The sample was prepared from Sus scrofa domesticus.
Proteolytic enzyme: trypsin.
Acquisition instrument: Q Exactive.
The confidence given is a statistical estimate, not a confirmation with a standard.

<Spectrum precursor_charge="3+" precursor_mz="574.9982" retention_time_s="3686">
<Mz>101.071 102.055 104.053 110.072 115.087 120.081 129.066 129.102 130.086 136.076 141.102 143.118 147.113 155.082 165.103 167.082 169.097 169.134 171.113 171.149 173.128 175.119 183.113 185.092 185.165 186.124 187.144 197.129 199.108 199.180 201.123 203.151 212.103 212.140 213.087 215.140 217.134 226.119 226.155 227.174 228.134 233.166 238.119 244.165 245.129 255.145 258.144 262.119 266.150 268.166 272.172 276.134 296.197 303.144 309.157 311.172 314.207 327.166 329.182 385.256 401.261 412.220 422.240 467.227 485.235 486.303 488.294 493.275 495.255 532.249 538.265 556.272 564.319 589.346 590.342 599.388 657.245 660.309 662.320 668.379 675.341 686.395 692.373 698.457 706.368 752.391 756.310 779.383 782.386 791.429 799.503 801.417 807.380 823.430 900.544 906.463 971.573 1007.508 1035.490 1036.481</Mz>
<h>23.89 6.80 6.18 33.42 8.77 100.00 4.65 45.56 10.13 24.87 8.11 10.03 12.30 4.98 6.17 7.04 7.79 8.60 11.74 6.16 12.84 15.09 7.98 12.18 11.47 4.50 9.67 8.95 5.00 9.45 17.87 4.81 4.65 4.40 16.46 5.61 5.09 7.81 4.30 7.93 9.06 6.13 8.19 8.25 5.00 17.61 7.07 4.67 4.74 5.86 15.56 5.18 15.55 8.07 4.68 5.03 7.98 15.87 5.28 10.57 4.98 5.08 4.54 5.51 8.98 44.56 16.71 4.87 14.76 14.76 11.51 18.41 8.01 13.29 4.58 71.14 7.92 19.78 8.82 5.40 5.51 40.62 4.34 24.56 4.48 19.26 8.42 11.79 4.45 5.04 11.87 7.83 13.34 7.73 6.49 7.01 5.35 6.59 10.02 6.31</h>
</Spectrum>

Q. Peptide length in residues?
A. Residue count: 17.

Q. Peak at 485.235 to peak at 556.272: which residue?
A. The residue matching the gap of 71.037 is alanine (A), residue mass 71.037.

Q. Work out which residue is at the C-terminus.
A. R, that is, arginine.

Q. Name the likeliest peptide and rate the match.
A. APQTSAPVATTVITIPR
Probability: 99%

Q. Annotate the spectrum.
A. y5 at 599.388, y4 at 486.303, y6 at 698.457, Q immonium at 101.071, b8 at 752.391, b6 at 556.272, y2-NH3 at 255.145, internal-PQT at 327.166, y2 at 272.172, internal-TVI-H2O at 296.197, y1 at 175.119, y7 at 799.503, b6-H2O at 538.265, y3 at 385.256, b5 at 485.235, a2 at 141.102, internal-TVI at 314.207, b2 at 169.097, b9 at 823.430, b10-H2O at 906.463, b11-H2O at 1007.508, y8 at 900.544, internal-APV at 268.166, b5-H2O at 467.227, internal-PQT-H2O at 309.157

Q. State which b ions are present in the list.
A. b2, b5, b6, b8 and b9.

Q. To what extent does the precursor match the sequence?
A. From the calculated m/z, 574.9965, an error of +3.0 ppm follows.

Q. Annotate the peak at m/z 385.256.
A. Assignment for m/z 385.256: y3, i.e. the last 3 residues (IPR), charge 1+.